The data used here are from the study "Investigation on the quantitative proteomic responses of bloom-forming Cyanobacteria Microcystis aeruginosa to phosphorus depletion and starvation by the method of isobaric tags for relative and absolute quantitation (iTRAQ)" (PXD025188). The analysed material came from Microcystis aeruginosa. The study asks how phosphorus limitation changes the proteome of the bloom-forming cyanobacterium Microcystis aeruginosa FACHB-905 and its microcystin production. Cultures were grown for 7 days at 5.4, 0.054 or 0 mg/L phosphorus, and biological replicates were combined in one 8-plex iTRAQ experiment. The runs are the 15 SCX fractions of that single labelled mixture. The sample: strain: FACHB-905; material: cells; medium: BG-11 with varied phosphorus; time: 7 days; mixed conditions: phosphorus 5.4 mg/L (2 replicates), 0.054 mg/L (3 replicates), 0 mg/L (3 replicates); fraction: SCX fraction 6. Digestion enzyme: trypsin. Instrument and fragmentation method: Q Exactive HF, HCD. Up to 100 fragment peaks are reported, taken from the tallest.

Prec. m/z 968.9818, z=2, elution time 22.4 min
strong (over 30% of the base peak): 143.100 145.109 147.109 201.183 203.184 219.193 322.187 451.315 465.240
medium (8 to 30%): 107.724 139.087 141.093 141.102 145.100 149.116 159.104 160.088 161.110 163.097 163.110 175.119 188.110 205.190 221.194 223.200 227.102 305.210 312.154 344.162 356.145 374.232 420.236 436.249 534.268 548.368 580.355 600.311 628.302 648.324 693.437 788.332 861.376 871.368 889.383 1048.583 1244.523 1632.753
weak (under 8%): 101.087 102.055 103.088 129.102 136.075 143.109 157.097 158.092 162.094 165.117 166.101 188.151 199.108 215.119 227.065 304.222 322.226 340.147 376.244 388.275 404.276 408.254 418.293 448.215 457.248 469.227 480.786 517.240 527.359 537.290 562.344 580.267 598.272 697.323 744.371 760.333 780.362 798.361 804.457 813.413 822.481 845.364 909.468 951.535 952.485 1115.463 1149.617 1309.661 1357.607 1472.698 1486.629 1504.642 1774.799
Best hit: [+304.2054]-C[+57.0215]YC[+57.0215]TPEELEK[+304.2054]
How sure: high, 99%
Calculated mass: 1935.9532 Da
Mass error: -2.1 ppm
Backbone bonds with an ion: 9 of 9
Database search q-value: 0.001
Protein match: Glutamate--tRNA ligase (gltX, B0JY53)
Location: 98-107
Taxon: Microcystis aeruginosa
Precursor neutral mass: 1935.949 Da
Annotated peaks:
102.055 immonium E
136.075 immonium Y
305.210 tag ion
356.145 PEE internal
451.315 y(1)
465.240 b(1)
469.227 PEEL internal
562.344 y(2)-H2O
580.355 y(2)
598.272 PEELE internal
600.311 a(2)
628.302 b(2)
693.437 y(3)
760.333 a(3)
788.332 b(3)
804.457 y(4)-H2O
822.481 y(4)
871.368 b(4)-H2O
889.383 b(4)
951.535 y(5)
1048.583 y(6)
1115.463 b(6)
1149.617 y(7)
1244.523 b(7)
1309.661 y(8)
1357.607 b(8)
1472.698 y(9)
1486.629 b(9)